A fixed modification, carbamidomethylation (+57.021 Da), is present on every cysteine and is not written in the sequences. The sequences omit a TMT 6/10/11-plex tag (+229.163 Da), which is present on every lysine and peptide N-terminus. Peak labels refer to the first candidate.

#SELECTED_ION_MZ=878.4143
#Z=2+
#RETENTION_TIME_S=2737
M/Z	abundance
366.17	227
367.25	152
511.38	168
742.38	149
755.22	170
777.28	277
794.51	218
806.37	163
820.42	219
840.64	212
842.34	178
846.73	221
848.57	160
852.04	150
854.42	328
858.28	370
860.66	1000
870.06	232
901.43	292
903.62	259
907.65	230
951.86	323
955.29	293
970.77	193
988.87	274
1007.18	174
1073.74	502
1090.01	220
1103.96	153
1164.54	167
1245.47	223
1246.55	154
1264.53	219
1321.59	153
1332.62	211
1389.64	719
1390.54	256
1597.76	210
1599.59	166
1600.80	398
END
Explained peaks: {"742.38": "y6", "1245.47": "y12", "1332.62": "y13 +S", "1389.64": "y14 +G", "511.38": "b3 +HGS", "840.64": "b7", "1264.53": "b11", "1321.59": "b12 +G", "1390.54": "y14 isotope"}
Matches: {"HGSGSGQSSSYGPYR": "near certain"}
Formula: C71[13C]4H111N22[15N]O26
Theoretical neutral mass: 1754.8175 Da
Explained intensity: 22%
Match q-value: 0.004
Protein match: Hornerin (HRNR, Q86YZ3)
Species: Homo sapiens
Residues the ladder does not order: G4-Q7, S10-Y11, P13-R15

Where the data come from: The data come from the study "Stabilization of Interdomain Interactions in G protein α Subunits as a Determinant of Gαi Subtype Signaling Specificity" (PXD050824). The sample originates from Homo sapiens. Peptides were generated by digestion with trypsin. Spectra were recorded on Orbitrap Fusion using CID fragmentation. Low-resolution MS/MS; allow 0.5 m/z on fragment masses.